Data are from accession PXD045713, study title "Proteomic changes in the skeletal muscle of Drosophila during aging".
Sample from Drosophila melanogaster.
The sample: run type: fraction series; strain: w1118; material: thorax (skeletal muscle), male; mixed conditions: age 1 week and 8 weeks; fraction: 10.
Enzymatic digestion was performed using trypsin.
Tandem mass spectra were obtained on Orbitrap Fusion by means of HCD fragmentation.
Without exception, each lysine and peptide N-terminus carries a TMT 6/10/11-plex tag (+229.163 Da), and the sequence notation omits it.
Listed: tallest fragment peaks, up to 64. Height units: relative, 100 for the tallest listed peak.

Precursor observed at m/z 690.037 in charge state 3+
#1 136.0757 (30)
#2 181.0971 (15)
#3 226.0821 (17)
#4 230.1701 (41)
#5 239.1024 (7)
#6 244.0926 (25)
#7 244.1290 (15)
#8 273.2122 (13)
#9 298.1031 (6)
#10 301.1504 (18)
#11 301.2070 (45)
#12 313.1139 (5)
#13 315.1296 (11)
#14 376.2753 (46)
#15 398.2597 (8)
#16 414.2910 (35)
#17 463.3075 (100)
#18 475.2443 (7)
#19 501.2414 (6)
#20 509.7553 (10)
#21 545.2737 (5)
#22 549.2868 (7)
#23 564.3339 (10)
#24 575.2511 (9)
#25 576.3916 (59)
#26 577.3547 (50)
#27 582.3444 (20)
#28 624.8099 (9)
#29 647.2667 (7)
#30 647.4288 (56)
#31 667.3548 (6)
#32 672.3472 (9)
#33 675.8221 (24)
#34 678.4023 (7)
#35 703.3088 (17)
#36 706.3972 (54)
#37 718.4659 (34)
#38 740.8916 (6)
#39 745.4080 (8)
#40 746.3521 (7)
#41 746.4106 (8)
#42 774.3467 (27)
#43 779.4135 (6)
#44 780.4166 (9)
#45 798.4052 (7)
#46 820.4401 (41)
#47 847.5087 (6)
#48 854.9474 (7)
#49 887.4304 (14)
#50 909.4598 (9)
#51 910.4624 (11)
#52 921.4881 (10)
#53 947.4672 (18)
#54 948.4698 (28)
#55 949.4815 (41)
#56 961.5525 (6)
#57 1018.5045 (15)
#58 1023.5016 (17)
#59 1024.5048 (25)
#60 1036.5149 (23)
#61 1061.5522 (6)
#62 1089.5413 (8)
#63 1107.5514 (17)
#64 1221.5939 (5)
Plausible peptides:
- ALYENESANEAALSK [99%]
Modified residues: only the fixed ones
Elemental formula: C84[13C]8H148N20[15N]2O31
Bond coverage: 14 of 14
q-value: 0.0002
Protein's organism: Drosophila melanogaster
Residues whose order the peaks leave open: none
Peak assignments:
#1 136.0757 (30) Imm-Y
#2 181.0971 (15) ?
#3 226.0821 (17) internal EN-H2O
#4 230.1701 (41) whole tag
#5 239.1024 (7) ?
#6 244.0926 (25) internal EN
#7 244.1290 (15) ?
#8 273.2122 (13) a_1
#9 298.1031 (6) ?
#10 301.1504 (18) ?
#11 301.2070 (45) b_1
#12 313.1139 (5) ?
#13 315.1296 (11) internal ANE
#14 376.2753 (46) y_1
#15 398.2597 (8) ?
#16 414.2910 (35) b_2
#17 463.3075 (100) y_2
#18 475.2443 (7) ?
#19 501.2414 (6) ?
#20 509.7553 (10) ?
#21 545.2737 (5) ?
#22 549.2868 (7) ?
#23 564.3339 (10) ?
#24 575.2511 (9) ?
#25 576.3916 (59) y_3
#26 577.3547 (50) b_3
#27 582.3444 (20) ?
#28 624.8099 (9) ?
#29 647.2667 (7) ?
#30 647.4288 (56) y_4
#31 667.3548 (6) ?
#32 672.3472 (9) ?
#33 675.8221 (24) ?
#34 678.4023 (7) a_4
#35 703.3088 (17) ?
#36 706.3972 (54) b_4
#37 718.4659 (34) y_5
#38 740.8916 (6) ?
#39 745.4080 (8) ?
#40 746.3521 (7) ?
#41 746.4106 (8) ?
#42 774.3467 (27) ?
#43 779.4135 (6) ?
#44 780.4166 (9) ?
#45 798.4052 (7) ?
#46 820.4401 (41) b_5
#47 847.5087 (6) y_6
#48 854.9474 (7) ?
#49 887.4304 (14) ?
#50 909.4598 (9) ?
#51 910.4624 (11) ?
#52 921.4881 (10) a_6
#53 947.4672 (18) ?
#54 948.4698 (28) ?
#55 949.4815 (41) b_6
#56 961.5525 (6) y_7
#57 1018.5045 (15) b_7-H2O
#58 1023.5016 (17) ?
#59 1024.5048 (25) ?
#60 1036.5149 (23) b_7
#61 1061.5522 (6) ?
#62 1089.5413 (8) b_8-H2O
#63 1107.5514 (17) b_8
#64 1221.5939 (5) b_9